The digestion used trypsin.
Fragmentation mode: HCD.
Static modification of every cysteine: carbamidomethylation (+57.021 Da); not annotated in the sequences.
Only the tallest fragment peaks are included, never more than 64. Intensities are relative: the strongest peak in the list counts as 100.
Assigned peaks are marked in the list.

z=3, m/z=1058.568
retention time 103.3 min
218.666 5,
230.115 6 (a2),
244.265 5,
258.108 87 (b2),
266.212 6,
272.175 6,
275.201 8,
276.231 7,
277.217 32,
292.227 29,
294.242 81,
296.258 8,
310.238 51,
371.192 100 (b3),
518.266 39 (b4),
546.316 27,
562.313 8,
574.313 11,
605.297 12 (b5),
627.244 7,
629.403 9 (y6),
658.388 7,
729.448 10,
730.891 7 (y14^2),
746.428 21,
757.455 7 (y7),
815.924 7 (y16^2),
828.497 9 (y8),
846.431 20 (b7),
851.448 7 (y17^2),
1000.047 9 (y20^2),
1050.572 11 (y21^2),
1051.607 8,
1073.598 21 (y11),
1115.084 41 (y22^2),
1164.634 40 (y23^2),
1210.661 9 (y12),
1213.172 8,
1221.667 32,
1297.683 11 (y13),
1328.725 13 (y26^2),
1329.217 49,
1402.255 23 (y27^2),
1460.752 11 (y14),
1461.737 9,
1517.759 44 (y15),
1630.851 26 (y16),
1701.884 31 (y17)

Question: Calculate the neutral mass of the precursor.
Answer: 3172.682 Da, which is the difference m/z − 1.00728 multiplied by 3.

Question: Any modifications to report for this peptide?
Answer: Yes, list carbamylation on the N-terminus.

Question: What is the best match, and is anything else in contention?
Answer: (carb)-DVLFSQLVETALLALGYSHSSAAQAQGIIK
Confidence in the match: very strong

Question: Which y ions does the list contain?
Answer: y6, y7, y8, y11, y12, y13, y14, y15, y16, y17, y20, y21, y22, y23, y26 and y27.

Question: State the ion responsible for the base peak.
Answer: That's b3 at m/z 371.192, in other words the first 3 residues (DVL), charge 1+.

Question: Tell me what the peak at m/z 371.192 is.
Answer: m/z 371.192 is identified as b3, representing the first 3 residues (DVL), charge 1+.